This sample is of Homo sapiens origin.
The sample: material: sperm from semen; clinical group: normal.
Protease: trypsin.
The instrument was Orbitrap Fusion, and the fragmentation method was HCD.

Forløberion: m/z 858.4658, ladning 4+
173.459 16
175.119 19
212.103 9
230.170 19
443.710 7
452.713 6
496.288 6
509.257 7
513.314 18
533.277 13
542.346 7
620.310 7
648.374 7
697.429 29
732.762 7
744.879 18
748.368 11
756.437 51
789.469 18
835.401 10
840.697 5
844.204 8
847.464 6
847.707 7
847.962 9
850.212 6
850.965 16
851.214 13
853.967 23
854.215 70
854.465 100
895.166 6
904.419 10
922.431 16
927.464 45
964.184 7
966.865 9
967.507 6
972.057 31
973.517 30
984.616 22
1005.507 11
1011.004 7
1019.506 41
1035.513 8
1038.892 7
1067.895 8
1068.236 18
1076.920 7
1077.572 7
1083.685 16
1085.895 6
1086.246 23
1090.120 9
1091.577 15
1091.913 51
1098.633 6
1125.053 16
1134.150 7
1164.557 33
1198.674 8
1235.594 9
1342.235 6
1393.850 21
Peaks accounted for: y1 = 175.119 | y4 = 513.314 | y6 = 984.616 | y7 = 1083.685 | y7^2 = 542.346 | y10 = 1393.850 | y10^2 = 697.429 | y12^2 = 789.469 | y16^2 = 972.057 | y16^3 = 648.374 | y18^2 = 1098.633 | y18^3 = 732.762 | y19^2 = 1134.150 | y19^3 = 756.437 | y20^2 = 1198.674 | y23^2 = 1342.235 | y23^3 = 895.166 | y25^3 = 966.865 | y27^3 = 1038.892 | b3 = 533.277 | b4 = 620.310 | b5 = 748.368 | b6 = 835.401 | b7 = 922.431 | b8 = 1035.513 | b9 = 1164.557 | b10 = 1235.594 | b12^2 = 744.879 | b16^2 = 927.464 | b18^2 = 1019.506 | b20^2 = 1125.053 | b24^3 = 973.517 | b27^3 = 1086.246 | y4-NH3 = 496.288 | y18-NH3^2 = 1090.120 | b7-H2O = 904.419 | p-H2O^4 = 853.967 | p-NH3^4 = 854.215 | int(PN) = 212.103 | tag ion = 230.170 | p-NH3^4 iso1 = 854.465
Candidates, best first:
1. [TMT6plex]-SSESQSSLEAPRPGPNPSPNVVNK[TMT6plex]PLQR	firm, 99%
Molecular formula: C141[13C]8H246N42[15N]2O48
Theoretical neutral mass: 3429.8370 Da
Matched intensity: 77%
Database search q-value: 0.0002
Source protein: Actin-like protein 9 (ACTL9, Q8TC94)
Residues: 8-35
Species: Homo sapiens